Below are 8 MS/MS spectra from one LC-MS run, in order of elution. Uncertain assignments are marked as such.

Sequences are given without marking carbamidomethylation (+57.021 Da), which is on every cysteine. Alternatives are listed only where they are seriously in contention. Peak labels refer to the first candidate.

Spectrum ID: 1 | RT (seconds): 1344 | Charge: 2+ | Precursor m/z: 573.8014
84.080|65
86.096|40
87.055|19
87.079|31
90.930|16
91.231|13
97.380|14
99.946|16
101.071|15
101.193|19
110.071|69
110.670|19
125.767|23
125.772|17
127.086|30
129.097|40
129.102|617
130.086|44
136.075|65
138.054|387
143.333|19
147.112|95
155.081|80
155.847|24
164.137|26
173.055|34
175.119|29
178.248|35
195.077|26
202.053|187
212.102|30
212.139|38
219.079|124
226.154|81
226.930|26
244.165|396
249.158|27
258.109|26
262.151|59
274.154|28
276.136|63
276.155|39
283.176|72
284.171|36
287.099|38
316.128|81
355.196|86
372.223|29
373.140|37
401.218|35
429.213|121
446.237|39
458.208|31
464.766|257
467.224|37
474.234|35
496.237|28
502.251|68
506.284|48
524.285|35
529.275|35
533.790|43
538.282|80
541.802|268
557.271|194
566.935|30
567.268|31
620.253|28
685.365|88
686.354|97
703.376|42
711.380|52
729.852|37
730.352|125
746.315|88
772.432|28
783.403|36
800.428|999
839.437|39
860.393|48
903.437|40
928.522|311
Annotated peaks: imm(K-NH3) at 84.080, imm(L/I) at 86.096, imm(Q) at 101.071, y1-H2O at 129.102, y1-NH3 at 130.086, y1 at 147.112, b2-CH4SO at 155.081, b2 at 219.079, y2-H2O at 226.154, y2 at 244.165, b3-CH4SO at 283.176, y3-NH3 at 355.196, y3 at 372.223, int. PW(diox)I at 429.213, y7++ at 464.766, y8-CH4SO++ at 506.284, y8++ at 538.282, precursor-CH4SO++ at 541.802, int. PW(diox)IQ at 557.271, y5-NH3 at 686.354, y5 at 703.376, b6-CH4SO at 711.380, y6-NH3 at 783.403, y6 at 800.428, b7-CH4SO at 839.437, b7 at 903.437, y7 at 928.522
Peptide: AM(ox)KPW(diox)IQPK (0.90)

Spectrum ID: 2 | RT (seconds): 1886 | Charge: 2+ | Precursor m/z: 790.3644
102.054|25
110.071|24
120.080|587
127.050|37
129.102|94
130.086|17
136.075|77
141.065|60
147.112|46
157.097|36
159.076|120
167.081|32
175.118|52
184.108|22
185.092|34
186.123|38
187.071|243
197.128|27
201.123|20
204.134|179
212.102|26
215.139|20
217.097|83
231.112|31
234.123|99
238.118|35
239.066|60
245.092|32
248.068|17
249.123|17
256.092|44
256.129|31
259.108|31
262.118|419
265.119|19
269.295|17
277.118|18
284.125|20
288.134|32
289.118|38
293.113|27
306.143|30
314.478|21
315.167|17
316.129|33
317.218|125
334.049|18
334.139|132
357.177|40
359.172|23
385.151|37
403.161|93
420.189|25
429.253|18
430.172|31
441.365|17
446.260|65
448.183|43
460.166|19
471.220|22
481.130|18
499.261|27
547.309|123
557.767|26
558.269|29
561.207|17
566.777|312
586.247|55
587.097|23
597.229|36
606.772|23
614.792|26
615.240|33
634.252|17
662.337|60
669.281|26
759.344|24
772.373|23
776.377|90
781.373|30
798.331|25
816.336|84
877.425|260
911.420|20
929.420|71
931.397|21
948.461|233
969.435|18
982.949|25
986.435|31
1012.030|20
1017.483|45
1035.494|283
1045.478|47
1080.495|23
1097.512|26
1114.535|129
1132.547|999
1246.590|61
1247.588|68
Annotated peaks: imm(E) at 102.054, imm(F) at 120.080, y1-H2O at 129.102, y1-NH3 at 130.086, y1 at 147.112, int. PS-CO at 157.097, a2 at 159.076, int. PS-H2O at 167.081, int. NP-CO at 184.108, int. PS at 185.092, y2-H2O at 186.123, b2 at 187.071, y2 at 204.134, int. NP at 212.102, int. FN-CO at 234.123, int. PSA-H2O at 238.118, int. EF-CO at 249.123, int. PSA at 256.129, int. EF-H2O at 259.108, int. FN at 262.118, int. EF at 277.118, a3 at 306.143, b3-H2O at 316.129, y3 at 317.218, b3 at 334.139, int. PSAT at 357.177, int. FNP at 359.172, a4 at 420.189, b4-H2O at 430.172, y4 at 446.260, b4 at 448.183, int. NDTE at 460.166, int. PSATN at 471.220, y5 at 547.309, y11-H2O++ at 557.767, y11-NH3++ at 558.269, y11++ at 566.777, int. PSATND at 586.247, y12-H2O++ at 614.792, b6-NH3 at 615.240, y6 at 662.337, y7-NH3 at 759.344, y7 at 776.377, y8 at 877.425, y9 at 948.461, y10-H2O at 1017.483, y10 at 1035.494, y11-H2O at 1114.535, y11 at 1132.547, y12 at 1246.590, y12 iso1 at 1247.588
Peptide: GEFNPSATNDTELGK (0.75) or other (0.25)

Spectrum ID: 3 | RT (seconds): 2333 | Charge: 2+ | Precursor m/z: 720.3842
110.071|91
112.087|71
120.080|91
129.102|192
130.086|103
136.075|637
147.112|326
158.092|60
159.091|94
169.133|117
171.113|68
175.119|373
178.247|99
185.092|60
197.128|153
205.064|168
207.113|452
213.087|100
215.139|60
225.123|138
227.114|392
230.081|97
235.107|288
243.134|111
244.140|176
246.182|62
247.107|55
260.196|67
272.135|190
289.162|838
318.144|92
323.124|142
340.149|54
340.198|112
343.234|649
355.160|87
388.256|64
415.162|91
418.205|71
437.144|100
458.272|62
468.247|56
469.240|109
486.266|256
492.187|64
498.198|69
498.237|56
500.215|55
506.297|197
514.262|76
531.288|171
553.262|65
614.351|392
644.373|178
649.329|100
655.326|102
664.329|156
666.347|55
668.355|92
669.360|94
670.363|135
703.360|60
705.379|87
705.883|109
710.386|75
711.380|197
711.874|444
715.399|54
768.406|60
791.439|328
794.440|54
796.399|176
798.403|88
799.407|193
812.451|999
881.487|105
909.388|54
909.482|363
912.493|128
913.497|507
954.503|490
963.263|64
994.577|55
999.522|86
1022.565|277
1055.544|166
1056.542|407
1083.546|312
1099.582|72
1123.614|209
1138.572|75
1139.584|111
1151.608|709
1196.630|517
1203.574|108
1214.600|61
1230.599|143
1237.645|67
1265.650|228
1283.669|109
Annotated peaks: imm(R-NH3) at 112.087, imm(F) at 120.080, imm(Y) at 136.075, y1-NH3 at 158.092, y1 at 175.119, int. LE-CO at 215.139, int. LE-H2O at 225.123, b2-NH3 at 227.114, int. LE at 243.134, b2 at 244.140, y2-NH3 at 272.135, y2 at 289.162, b3-NH3 at 340.198, y3 at 418.205, a4 at 458.272, b4-NH3 at 469.240, b4 at 486.266, y4-NH3 at 514.262, y4 at 531.288, int. LEYF at 553.262, y5 at 644.373, b5 at 649.329, y10-NH3++ at 668.355, precursor-H2O++ at 711.380, precursor-NH3++ at 711.874, a6 at 768.406, y6 at 791.439, b6 at 796.399, a7 at 881.487, b7 at 909.482, y7 at 954.503, a8 at 994.577, b8 at 1022.565, y8 at 1083.546, a9 at 1123.614, b9 at 1151.608, y9 at 1196.630, b10 at 1265.650
Peptide: SRLEYFILENR (0.99)

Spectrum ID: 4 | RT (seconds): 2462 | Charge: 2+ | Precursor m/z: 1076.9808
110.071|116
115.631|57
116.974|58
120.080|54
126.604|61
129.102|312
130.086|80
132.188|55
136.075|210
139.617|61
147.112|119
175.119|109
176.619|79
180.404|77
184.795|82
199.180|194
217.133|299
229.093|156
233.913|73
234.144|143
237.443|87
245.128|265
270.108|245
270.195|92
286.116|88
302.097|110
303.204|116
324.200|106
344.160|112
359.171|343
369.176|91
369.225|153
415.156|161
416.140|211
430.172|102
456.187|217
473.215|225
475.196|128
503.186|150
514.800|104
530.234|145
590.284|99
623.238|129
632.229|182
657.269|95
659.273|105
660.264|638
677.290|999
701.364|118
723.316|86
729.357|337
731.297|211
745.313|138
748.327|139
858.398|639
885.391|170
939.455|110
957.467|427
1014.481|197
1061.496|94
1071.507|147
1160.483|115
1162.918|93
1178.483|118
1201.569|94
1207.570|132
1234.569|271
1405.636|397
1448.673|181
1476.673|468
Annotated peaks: imm(H) at 110.071, imm(F) at 120.080, imm(Y) at 136.075, a2 at 199.180, int. PF-CO at 217.133, int. NN at 229.093, int. PF at 245.128, int. NNG at 286.116, y3-NH3 at 302.097, int. PFN at 359.171, y4-H2O at 415.156, y4-NH3 at 416.140, int. YHE at 430.172, int. PFNN at 473.215, int. SDYH at 503.186, int. PFNNG at 530.234, y6-H2O at 659.273, y6-NH3 at 660.264, y6 at 677.290, a6 at 701.364, b6 at 729.357, y7-NH3 at 731.297, y7 at 748.327, b7 at 858.398, b8-H2O at 939.455, b8 at 957.467, b9 at 1014.481, b10 at 1071.507, y12-H2O at 1178.483, b11 at 1234.569, b13 at 1405.636, a14 at 1448.673, b14 at 1476.673
Peptide: LISDYHEVGGYGNAPFNNGE (0.90)

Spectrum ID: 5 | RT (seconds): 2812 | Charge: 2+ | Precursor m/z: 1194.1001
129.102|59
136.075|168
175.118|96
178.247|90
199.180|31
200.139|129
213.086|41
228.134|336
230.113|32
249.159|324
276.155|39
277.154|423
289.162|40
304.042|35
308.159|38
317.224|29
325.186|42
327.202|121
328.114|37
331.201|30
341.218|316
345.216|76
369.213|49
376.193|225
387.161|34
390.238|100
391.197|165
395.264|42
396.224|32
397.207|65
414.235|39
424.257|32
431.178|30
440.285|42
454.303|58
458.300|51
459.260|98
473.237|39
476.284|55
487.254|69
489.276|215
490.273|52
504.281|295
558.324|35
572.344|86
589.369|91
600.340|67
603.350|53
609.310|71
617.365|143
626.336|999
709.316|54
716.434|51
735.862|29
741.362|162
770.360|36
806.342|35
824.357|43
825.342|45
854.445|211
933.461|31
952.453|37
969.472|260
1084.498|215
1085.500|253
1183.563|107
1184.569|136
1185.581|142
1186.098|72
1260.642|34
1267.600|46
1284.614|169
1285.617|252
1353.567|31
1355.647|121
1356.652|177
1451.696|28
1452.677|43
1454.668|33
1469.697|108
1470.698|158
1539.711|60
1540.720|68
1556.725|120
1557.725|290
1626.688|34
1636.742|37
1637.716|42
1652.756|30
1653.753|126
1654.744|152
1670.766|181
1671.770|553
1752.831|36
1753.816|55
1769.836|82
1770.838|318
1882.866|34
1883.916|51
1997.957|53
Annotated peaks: imm(Y) at 136.075, y1 at 175.118, int. IN-CO at 200.139, int. IN at 228.134, a2 at 249.159, b2 at 277.154, y2 at 289.162, int. NLV at 327.202, int. LIN at 341.218, y3 at 376.193, int. NSNA at 387.161, b3 at 390.238, int. LVNS at 414.235, int. TVDD at 431.178, int. INLV at 440.285, int. LINL at 454.303, a4 at 476.284, b4-NH3 at 487.254, y4 at 489.276, b4 at 504.281, a5 at 589.369, b5-NH3 at 600.340, y5-NH3 at 609.310, b5 at 617.365, y5 at 626.336, b6 at 716.434, y6 at 741.362, y14-NH3++ at 770.360, y7 at 854.445, y8-NH3 at 952.453, y8 at 969.472, y9 at 1084.498, y9 iso1 at 1085.500, y10 at 1183.563, y10 iso1 at 1184.569, y10 iso2 at 1185.581, y11 at 1284.614, y11 iso1 at 1285.617, y12 at 1355.647, y12 iso1 at 1356.652, y13-H2O at 1451.696, y13-NH3 at 1452.677, y13 at 1469.697, y13 iso1 at 1470.698, y14-NH3 at 1539.711, y14-NH3 iso1 at 1540.720, y14 at 1556.725, y14 iso1 at 1557.725, y15-H2O at 1652.756, y15-NH3 at 1653.753, y15-NH3 iso1 at 1654.744, y15 at 1670.766, y15 iso1 at 1671.770, y16 at 1769.836, y16 iso1 at 1770.838
Peptide: YLINLVNSNATVDDIDHLSNR isolated at M+1 (0.85) or other (0.15)

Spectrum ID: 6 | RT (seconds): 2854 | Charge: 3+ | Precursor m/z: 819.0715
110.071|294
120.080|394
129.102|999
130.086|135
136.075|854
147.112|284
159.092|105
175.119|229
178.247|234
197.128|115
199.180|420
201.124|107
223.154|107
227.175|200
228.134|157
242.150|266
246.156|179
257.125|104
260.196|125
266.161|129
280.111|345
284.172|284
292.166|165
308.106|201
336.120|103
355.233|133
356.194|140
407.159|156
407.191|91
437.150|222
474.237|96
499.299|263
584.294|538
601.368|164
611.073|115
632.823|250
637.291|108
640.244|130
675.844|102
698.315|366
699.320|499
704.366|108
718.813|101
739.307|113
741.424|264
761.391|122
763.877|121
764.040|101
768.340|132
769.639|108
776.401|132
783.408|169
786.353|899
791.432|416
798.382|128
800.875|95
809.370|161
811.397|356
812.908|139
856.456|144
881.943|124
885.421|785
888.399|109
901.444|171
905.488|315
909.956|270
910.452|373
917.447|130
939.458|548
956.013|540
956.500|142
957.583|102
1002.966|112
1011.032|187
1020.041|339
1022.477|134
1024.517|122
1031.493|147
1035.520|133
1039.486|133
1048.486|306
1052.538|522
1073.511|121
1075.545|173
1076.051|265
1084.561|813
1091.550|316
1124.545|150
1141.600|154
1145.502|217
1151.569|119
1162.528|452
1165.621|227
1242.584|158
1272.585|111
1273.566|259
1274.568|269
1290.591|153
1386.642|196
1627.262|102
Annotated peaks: imm(H) at 110.071, y1-H2O at 129.102, y1-NH3 at 130.086, imm(Y) at 136.075, y1 at 147.112, imm(W) at 159.092, y2-H2O at 266.161, y2 at 284.172, b2 at 292.166, int. GDY at 336.120, int. LQL at 355.233, int. LQN at 356.194, int. GDYA at 407.159, y4 at 584.294, b6 at 698.315, y5 at 699.320, b12++ at 704.366, y6-H2O at 768.340, a7 at 783.408, y6 at 786.353, b7 at 811.397, y7 at 885.421, b8 at 939.458, b9-NH3 at 1035.520, y8 at 1048.486, b9 at 1052.538, y18-H2O++ at 1073.511, y9-NH3 at 1145.502, y9 at 1162.528, b10 at 1165.621, y10-H2O at 1272.585, y10-NH3 at 1273.566, y10-NH3 iso1 at 1274.568, y10 at 1290.591, y11-NH3 at 1386.642
Peptide: YKGDYALQLLQNYVSN(deam)NWHK (0.95)

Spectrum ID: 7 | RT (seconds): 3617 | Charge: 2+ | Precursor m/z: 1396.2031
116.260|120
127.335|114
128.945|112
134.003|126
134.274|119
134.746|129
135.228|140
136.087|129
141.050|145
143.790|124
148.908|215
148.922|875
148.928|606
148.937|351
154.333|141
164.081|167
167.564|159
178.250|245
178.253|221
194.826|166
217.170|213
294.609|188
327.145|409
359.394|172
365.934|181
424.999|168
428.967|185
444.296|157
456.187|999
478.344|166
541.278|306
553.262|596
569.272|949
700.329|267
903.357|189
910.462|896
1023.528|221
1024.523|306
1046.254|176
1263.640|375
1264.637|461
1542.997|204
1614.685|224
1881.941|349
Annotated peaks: a1 at 136.087, b1 at 164.081, b2 at 327.145, b3 at 456.187, a4 at 541.278, y5 at 553.262, b4 at 569.272, y6 at 700.329, b8 at 1023.528, y12 at 1263.640, y12 iso1 at 1264.637, b17 at 1881.941
Peptide: (+26)-HYELPMLLTTTTTPAANPLFGGYEK (0.40) or other (0.60)

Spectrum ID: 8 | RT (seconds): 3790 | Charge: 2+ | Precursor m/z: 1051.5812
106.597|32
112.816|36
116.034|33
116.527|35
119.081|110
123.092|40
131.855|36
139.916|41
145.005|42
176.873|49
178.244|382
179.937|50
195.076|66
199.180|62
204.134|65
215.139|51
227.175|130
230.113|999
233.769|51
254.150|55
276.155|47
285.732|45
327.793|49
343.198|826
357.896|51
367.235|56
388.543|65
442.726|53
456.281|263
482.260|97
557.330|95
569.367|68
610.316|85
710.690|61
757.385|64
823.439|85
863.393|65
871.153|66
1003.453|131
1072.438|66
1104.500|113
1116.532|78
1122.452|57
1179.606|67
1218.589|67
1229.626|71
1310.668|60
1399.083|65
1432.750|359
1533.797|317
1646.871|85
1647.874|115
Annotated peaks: int. II-CO at 199.180, y2 at 204.134, int. IT at 215.139, int. II at 227.175, b2 at 230.113, int. PK(fo) at 254.150, b3 at 343.198, int. PK(fo)L at 367.235, b4 at 456.281, int. PK(fo)LD at 482.260, b5 at 569.367, int. PK(fo)LDQ at 610.316, int. PK(fo)LDQF at 757.385, y7 at 823.439, y10 at 1179.606, y12 at 1432.750, y13 at 1533.797, y14 at 1646.871, y14 iso1 at 1647.874
Peptide: TQIIITPK(fo)LDQFMDLIGK (0.40) or other (0.60)

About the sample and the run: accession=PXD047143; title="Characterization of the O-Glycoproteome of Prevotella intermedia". The sample was obtained from Prevotella intermedia ATCC 25611 = DSM 20706. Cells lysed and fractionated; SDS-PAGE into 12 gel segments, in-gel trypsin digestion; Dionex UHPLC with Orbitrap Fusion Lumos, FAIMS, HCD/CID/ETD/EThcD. Sample details: strain: ATCC 25611. The protein sample was treated with trypsin for digestion. Recorded on Orbitrap Fusion Lumos.